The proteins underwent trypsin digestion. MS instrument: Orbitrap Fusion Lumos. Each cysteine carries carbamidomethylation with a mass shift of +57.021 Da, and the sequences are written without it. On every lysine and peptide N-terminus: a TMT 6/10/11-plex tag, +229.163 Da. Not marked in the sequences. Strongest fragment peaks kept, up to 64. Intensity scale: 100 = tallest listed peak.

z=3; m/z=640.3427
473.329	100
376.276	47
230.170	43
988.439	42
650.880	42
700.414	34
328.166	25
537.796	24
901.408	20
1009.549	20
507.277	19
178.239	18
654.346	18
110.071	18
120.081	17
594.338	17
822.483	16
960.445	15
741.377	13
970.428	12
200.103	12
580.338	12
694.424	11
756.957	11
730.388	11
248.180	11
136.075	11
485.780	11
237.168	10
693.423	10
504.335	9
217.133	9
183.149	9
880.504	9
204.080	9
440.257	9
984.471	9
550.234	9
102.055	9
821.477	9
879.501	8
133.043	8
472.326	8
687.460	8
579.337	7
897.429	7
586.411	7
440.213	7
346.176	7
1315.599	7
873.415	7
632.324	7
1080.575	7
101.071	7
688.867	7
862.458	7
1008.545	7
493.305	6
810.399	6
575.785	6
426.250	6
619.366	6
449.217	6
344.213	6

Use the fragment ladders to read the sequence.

The precursor's neutral mass is 1918.006 Da, given m/z 640.3427 and charge 3+.

The y series goes from the C-terminus, and its starting value is water plus a proton (19.018):
y1 376.276: +357.258 = K(+229.16)
y2 473.329: +97.053 = P
y3 586.411: +113.082 = L/I
y4 687.460: +101.049 = T
Between the last y ion and the whole peptide (MH+): 1231.55 = residues not identified by this step

The b-ion series, read from the N-terminus, with a start of 1.007 (one proton):
b1 344.213: +343.206 = N with the terminal +229.16
b2 507.277: +163.064 = Y
b3 654.346: +147.069 = F
b4 741.377: +87.031 = S
b5 901.408: +160.031 = C(+57.02)
b6 988.439: +87.031 = S

Joining the ladders at b 988.439 and y 687.460: 244.12 = perhaps F + P, or L/I + M (order unknown)

From these steps alone: NYFSCS[244.12]TLPK. Leu and Ile weigh the same, so both are written L.

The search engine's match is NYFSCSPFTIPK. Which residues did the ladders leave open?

PF weighs 244.121, for the gap of 244.12.
Calculated mass 1918.006 Da; observed 1918.006 Da.

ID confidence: 99%
Matched peaks:
- y1, 376.276
- y2, 473.329
- y2++, 237.168
- y3, 586.411
- y4, 687.460
- b1, 344.213
- b2, 507.277
- b3, 654.346
- b4, 741.377
- b5, 901.408
- b6, 988.439
- b6-H2O, 970.428
- b9-H2O, 1315.599
- a5, 873.415
- a6, 960.445
- internal-PFT-H2O, 328.166
- internal-PFT, 346.176
- imm. F, 120.081
- imm. C(cam), 133.043
- imm. Y, 136.075
- tag ion, 230.170